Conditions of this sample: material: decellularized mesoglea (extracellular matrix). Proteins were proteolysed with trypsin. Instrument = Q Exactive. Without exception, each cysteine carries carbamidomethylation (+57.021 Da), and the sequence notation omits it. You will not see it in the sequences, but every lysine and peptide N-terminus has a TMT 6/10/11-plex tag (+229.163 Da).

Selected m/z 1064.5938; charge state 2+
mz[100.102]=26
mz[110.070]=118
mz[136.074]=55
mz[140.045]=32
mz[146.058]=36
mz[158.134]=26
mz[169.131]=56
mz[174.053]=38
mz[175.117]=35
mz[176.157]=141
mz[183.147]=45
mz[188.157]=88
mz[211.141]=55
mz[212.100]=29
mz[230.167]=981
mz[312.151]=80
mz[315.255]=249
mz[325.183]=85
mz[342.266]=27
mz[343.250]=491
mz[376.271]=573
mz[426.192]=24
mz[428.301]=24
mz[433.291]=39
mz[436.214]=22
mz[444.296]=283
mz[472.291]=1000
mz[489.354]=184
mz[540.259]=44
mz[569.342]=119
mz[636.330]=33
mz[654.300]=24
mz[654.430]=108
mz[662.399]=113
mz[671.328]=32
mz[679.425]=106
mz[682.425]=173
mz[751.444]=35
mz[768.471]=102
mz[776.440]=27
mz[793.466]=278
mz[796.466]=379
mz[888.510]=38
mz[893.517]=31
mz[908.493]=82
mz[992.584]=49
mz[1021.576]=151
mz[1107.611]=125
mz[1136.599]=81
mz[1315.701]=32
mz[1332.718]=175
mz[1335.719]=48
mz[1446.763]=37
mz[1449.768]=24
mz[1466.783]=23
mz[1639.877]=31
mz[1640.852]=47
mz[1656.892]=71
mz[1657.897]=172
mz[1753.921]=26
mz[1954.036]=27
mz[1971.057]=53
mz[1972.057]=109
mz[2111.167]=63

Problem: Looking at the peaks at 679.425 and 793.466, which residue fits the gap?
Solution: Spacing 114.041 -> asparagine (N), residue mass 114.043.

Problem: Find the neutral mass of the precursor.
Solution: 2127.173 Da, which is the difference m/z − 1.00728 multiplied by 2.

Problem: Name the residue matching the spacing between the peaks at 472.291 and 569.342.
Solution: The distance between the peaks is 97.051, which fits the residue mass of proline (P), 97.053.

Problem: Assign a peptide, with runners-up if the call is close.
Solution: LEPLNPVDLDNW[Trp->Kynurenin]IK, 90%

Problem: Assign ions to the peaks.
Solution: 472.291 b2, 230.167 whole tag, 376.271 y1, 343.250 b1, 796.466 b5, 444.296 a2, 793.466 y4, 315.255 a1, 489.354 y2, 1332.718 y9, 682.425 b4, 1021.576 y6, 1107.611 b8, 569.342 b3, 662.399 y3-NH3, 654.430 a4, 679.425 y3, 768.471 a5, 325.183 internal PLN, 908.493 y5, 1136.599 y7, 312.151 internal PVD, 1656.892 y12, 211.141 internal PL, 992.584 b7, 1335.719 b10, 183.147 internal PL-CO, 540.259 internal PVDLD, 1446.763 y10, 636.330 internal PLNPVD, 1315.701 y9-NH3, 893.517 b6, 1639.877 y12-NH3, 212.100 internal NP, 776.440 y4-NH3, 654.300 internal PVDLDN, 1449.768 b11, 426.192 internal NPVD

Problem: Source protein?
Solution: Alpha-N-acetylglucosaminidase (NEMVEDRAFT_v1g89359, A7RQ06), residues 402 to 415.